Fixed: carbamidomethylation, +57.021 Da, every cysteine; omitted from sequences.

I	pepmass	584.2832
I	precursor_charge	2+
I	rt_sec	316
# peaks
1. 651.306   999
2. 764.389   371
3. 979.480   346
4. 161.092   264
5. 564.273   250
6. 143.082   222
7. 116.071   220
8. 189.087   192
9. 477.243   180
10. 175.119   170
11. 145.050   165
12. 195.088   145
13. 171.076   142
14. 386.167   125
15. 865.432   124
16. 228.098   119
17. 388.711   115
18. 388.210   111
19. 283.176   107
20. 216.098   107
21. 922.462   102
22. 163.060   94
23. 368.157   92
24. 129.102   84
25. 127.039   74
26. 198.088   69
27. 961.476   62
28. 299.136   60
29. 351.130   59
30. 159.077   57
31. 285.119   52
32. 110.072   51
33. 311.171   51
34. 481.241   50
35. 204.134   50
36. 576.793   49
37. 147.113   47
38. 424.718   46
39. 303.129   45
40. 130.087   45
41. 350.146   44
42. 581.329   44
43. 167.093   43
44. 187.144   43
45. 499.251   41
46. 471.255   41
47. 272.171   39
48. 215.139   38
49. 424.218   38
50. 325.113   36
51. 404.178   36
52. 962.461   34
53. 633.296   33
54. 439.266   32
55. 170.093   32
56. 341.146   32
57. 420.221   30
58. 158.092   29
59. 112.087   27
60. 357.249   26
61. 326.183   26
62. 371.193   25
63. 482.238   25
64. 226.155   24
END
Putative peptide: STGGTISSGGSTR (confident)
Mods: none
Molecular formula: C44H78N16O21
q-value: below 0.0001
Protein: Uncharacterized protein (CHLRE_07g324350v5, A0A2K3DJ93)
Species: Chlamydomonas reinhardtii
Observed mass: 1166.552 Da
Residues whose order the peaks leave open: S1-T2, G10-T12
Identified fragments:
175.12	y1
420.22	y4
477.24	y5
564.27	y6
651.31	y7
764.39	y8
865.43	y9
922.46	y10
979.48	y11
189.09	b2
303.13	b4
404.18	b5
158.09	y1-NH3
633.30	y7-H2O
424.22	y9-H2O++
961.48	y11-H2O
962.46	y11-NH3
481.24	y11-H2O++
171.08	b2-H2O
228.10	b3-H2O
285.12	b4-H2O
386.17	b5-H2O
499.25	b6-H2O
161.09	a2
159.08	int(TG)
187.14	int(TI-CO)
198.09	int(TGG-H2O)
215.14	int(TI)
216.10	int(TGG)
112.09	imm(R-NH3)

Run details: The sample was taken from Chlamydomonas reinhardtii. Protein cleavage by trypsin. The fragmentation method was HCD, and the measurements were made on Q Exactive HF.